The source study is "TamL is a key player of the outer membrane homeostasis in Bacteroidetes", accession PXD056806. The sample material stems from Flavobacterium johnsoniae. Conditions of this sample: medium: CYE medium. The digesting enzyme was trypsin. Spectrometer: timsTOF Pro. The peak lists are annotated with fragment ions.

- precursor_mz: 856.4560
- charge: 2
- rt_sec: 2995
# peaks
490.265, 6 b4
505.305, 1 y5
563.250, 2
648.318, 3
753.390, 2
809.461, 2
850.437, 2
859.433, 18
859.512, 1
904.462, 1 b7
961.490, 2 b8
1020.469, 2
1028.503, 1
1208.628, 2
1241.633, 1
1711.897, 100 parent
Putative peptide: LYVNREEGFVGTSLK
P(correct): 0.90
Molecular formula: C77H122N20O24
Mass error: +2.0 ppm
Explained intensity: 75%
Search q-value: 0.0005
Neutral mass: 1710.897 Da
Order not shown by the fragments: L1-N4, R5-E7, F9-V10, G11-K15